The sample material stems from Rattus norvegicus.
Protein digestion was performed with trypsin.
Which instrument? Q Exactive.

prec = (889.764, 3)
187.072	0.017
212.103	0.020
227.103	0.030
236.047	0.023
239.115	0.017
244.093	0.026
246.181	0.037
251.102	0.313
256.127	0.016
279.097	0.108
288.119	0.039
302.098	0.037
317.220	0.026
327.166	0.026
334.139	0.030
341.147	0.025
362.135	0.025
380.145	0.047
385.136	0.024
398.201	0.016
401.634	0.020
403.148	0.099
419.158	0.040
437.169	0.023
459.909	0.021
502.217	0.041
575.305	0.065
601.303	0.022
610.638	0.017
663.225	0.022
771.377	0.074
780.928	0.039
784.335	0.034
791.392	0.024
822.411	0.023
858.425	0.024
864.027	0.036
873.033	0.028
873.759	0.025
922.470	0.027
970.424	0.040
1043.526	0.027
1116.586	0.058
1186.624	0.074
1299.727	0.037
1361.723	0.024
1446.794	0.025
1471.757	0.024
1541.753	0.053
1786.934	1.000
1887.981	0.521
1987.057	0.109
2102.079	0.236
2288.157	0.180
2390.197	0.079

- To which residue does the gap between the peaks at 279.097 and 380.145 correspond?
  For a gap of 101.048, the match is threonine (T), with residue mass 101.048.

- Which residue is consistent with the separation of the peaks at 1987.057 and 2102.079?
  The difference is 115.022, which corresponds to aspartate (D), residue mass 115.027.

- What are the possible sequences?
  DYTGEDVTPENFLAVLRGDEEAVK
ID confidence: 99%

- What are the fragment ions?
  187.072 is int GE, 227.103 is int PE, 244.093 is int EN, 246.181 is y2, 251.102 is a2, 279.097 is b2, 288.119 is int TGE, 302.098 is int GED, 317.220 is y3, 341.147 is int PEN, 362.135 is b3-H2O, 380.145 is b3, 403.148 is int TGED, 419.158 is b4-H2O, 437.169 is b4, 575.305 is y5, 663.225 is b6-H2O, 780.928 is y14²⁺, 1299.727 is y12, 1446.794 is y13, 1786.934 is y16, 1887.981 is y17, 1987.057 is y18, 2102.079 is y19, 2288.157 is y21

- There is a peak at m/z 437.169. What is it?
  For m/z 437.169, the assignment is b4: the first 4 residues (DYTG), charge 1+.

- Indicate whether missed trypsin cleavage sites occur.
  1, on the C-terminal side of R17.

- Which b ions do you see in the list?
  b2, b3 and b4.